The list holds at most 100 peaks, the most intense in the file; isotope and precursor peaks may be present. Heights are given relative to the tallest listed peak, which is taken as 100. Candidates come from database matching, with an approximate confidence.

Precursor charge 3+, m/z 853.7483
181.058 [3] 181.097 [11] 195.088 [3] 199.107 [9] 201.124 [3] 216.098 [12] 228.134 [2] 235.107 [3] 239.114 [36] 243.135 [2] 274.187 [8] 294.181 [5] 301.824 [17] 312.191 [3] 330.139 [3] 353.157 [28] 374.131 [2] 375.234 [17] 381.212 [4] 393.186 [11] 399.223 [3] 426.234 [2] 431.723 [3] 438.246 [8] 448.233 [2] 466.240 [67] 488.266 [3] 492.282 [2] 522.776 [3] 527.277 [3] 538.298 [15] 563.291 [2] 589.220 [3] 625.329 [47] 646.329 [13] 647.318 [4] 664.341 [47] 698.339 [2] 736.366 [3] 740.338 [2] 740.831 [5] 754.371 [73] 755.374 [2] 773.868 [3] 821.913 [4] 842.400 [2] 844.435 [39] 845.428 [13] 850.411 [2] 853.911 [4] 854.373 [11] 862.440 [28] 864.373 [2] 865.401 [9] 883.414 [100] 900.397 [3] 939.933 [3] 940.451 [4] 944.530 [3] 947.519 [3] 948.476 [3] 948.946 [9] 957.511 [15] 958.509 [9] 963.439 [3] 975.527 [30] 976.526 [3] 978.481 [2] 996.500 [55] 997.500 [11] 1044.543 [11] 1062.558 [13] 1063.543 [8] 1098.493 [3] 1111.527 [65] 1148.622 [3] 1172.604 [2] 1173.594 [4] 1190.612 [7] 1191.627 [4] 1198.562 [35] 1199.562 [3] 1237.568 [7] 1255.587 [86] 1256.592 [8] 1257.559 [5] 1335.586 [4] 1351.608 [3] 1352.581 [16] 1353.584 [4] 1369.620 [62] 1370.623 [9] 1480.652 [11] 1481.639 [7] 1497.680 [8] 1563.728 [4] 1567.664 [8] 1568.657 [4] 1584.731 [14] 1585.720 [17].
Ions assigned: 883.414: y7 | 1255.587: y11 | 754.371: y6 | 466.240: b4 | 1111.527: y9 | 1369.620: y12 | 996.500: y8 | 664.341: b6 | 625.329: y5 | 844.435: b8-H2O | 239.114: b2 | 1198.562: y10 | 975.527: b9 | 353.157: b3 | 862.440: b8 | 375.234: y3 | 957.511: b9-H2O | 538.298: y4 | 646.329: b6-H2O | 1062.558: b10 | 216.098: int SQ | 1044.543: b10-H2O | 1480.652: y13-NH3 | 181.097: int PT-H2O | 997.500: y8 isotope | 865.401: y7-H2O | 1370.623: y12 isotope | 958.509: b9-H2O isotope | 199.107: int PT | 438.246: a4 | 1256.592: y11 isotope | 1497.680: y13 | 274.187: y2 | 1190.612: b11 | 1237.568: y11-H2O | 740.831: y13-NH3^2+ | 294.181: int LPT-H2O | 1173.594: b11-NH3 | 647.318: b6-NH3 | 1563.728: b15 | 976.526: b9 isotope | 488.266: b9^2+ | 522.776: b10-H2O^2+ | 399.223: int PTLS | 201.124: int LS | 1199.562: y10 isotope | 736.366: y6-H2O | 312.191: int LPT | 939.933: y17-NH3^2+ | 1351.608: y12-H2O | 431.723: b8^2+ | 330.139: int SQN | 448.233: b4-H2O | 374.131: int NGSD | 755.374: y6 isotope | 1172.604: b11-H2O | 563.291: b5 | 740.338: y13-H2O^2+ | 426.234: int NLPT | 243.135: int LE | 978.481: y8-H2O | 228.134: int NL
Best hit: THNLPTPTLSQNGSDLEESYTVR (confident, 99%)
PTMs: none
Matched intensity: 84%
Bond coverage: 19 of 22
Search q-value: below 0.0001
Protein's organism: Sordaria macrospora
Precursor neutral mass: 2558.223 Da

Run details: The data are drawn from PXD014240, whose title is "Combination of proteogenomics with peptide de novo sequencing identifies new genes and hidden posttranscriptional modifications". In terms of species, the sample is from Sordaria macrospora. Digestion protease: trypsin.